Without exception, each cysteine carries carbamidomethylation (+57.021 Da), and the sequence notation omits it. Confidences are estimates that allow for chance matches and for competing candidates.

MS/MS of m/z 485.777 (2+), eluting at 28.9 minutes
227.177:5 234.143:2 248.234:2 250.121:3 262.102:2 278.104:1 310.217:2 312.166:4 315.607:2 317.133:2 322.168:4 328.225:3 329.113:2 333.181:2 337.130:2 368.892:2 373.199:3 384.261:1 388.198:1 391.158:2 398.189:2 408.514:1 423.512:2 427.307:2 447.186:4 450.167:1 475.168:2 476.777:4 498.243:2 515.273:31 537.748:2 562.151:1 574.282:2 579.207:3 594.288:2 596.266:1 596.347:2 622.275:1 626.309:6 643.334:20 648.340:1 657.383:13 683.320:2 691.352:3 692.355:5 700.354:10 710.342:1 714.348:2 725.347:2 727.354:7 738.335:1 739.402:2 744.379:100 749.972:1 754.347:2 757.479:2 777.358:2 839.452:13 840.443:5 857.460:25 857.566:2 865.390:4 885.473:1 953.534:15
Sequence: IITQWPGR [secure, 99%]
Elemental formula: C45H71N13O11
Matched intensity: 64%
Bonds covered: 5 of 7
Fragment annotation: 227.177 b2, 310.217 b3-H2O, 312.166 y3-NH3, 322.168 y5^2+, 328.225 b3, 476.777 prec-H2O^2+, 498.243 y4-NH3, 515.273 y4, 626.309 y5-NH3, 643.334 y5, 727.354 y6-NH3, 739.402 b6, 744.379 y6, 839.452 y7-H2O, 840.443 y7-NH3, 857.460 y7

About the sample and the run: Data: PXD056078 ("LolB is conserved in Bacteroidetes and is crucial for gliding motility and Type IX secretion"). The origin of the sample is Flavobacterium johnsoniae. The peptides result from digestion with trypsin. The instrument was timsTOF Pro.